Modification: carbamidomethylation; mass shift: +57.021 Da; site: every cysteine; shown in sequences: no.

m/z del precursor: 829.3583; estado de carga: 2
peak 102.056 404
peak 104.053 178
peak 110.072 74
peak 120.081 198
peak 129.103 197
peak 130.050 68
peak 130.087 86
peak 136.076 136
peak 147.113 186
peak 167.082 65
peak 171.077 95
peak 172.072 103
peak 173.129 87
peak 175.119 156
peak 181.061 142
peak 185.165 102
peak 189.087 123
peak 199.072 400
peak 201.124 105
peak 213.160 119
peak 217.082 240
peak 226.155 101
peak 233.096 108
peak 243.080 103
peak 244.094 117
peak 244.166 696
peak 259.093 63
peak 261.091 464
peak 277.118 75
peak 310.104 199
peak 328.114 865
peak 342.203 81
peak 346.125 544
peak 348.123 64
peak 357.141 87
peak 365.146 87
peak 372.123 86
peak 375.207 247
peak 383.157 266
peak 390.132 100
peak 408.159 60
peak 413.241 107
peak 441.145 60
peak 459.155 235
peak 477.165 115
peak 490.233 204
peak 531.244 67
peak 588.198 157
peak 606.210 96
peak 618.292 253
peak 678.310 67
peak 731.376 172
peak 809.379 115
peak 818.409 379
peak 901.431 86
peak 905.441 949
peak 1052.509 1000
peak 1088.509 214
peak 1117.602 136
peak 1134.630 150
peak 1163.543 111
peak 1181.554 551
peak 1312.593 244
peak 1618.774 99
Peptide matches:
* Q[Deamidated]SEMEFSSLQDMPK	very strong
PTMs: deamidation on Q1; Elemental formula: C69H108N16O27S2; Mass error: +0.6 ppm; Explained intensity: 78%; Backbone bonds with an ion: 12 of 13; Protein match: Cell cycle and apoptosis regulator protein 2 (CCAR2, Q8N163); Neutral mass: 1656.702 Da
Ion assignments:
ion	m/z
a_1	102.056
imm. M	104.053
imm. F	120.081
y_1-H2O	129.103
y_1-NH3	130.087
y_1	147.113
internal-SL-CO	173.129
a_2	189.087
b_2-H2O	199.072
internal-SL	201.124
b_2	217.082
y_2-H2O	226.155
internal-EM-CO	233.096
internal-EM-H2O	243.080
internal-QD	244.094
y_2	244.166
internal-EM	261.091
internal-EF	277.118
b_3-H2O	328.114
b_3	346.125
internal-SEM	348.123
internal-EME-H2O	372.123
y_3	375.207
internal-EME	390.132
internal-MEF	408.159
b_4-H2O	459.155
b_4	477.165
y_4	490.233
b_5-H2O	588.198
b_5	606.210
y_5	618.292
y_6	731.376
y_7	818.409
y_8	905.441
y_9	1052.509
y_10-H2O	1163.543
y_10	1181.554
y_11	1312.593

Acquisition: Organism: Homo sapiens. Sample conditions: material: bladder tissue; method: LC-MS/MS, Q Exactive HF. Peptide fragmentation: HCD.